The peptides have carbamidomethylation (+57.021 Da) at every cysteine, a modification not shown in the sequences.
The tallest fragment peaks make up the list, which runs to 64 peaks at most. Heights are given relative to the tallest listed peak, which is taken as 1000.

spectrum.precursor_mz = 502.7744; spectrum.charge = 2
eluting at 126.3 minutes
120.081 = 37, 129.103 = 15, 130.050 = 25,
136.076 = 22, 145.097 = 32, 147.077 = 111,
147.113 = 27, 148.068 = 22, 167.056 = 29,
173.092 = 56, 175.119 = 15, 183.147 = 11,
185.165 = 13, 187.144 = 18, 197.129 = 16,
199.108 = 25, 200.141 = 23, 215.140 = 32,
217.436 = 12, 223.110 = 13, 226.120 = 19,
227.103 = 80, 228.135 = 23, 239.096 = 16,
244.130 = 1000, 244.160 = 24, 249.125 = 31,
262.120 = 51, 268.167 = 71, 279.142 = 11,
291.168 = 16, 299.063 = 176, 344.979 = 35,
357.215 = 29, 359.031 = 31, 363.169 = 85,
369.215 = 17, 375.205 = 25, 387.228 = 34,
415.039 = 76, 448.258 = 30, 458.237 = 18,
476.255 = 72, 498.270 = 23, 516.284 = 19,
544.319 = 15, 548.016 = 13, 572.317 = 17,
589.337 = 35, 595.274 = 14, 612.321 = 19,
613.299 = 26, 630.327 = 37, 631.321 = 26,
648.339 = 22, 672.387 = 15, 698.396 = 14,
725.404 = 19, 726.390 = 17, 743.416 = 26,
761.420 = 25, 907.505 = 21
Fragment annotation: {"y1 +Q": 147.077, "y2 +P": 244.130, "y3 +I": 357.215, "b2 +AT": 173.092, "b4 +LT": 387.228, "b6 +FN": 648.339, "b7 +I": 761.420, "y1-NH3": 130.050, "y2-H2O": 226.120, "y2-NH3": 227.103, "b3-H2O": 268.167, "b4-H2O": 369.215, "b5-H2O": 516.284, "b6-H2O": 630.327, "b7-H2O": 743.416, "a2": 145.097, "internal TL-CO": 187.144, "internal TL-H2O": 197.129, "internal NI-CO": 200.141, "internal TL": 215.140, "internal NI": 228.135, "internal TF": 249.125, "internal FN": 262.120, "internal TFN": 363.169, "internal FNI": 375.205, "internal LTFN": 476.255, "imm(F)": 120.081}
Sequence: ATLTFNIPQ
Chance of being right: 0.99
Other contenders: none in contention
Modified residues: none
Chemical formula: C46H73N11O14
Calculated monoisotopic mass: 1003.5338 Da
Bonds covered: 5 of 8
Precursor neutral mass: 1003.534 Da
Order not fixed by the main ion series: A1-T2, L3-T4, F5-N6

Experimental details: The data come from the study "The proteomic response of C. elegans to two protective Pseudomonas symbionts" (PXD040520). Sample from Caenorhabditis elegans. Sample details: material: whole body; genotype: wild type; treatment: Pseudomonas lurida MYb11; time: 12 h post L4 (young adult); medium: peptone-free medium plates. The protease here was trypsin. Mass spectrometer: Orbitrap Fusion Lumos. Fragmentation method: HCD.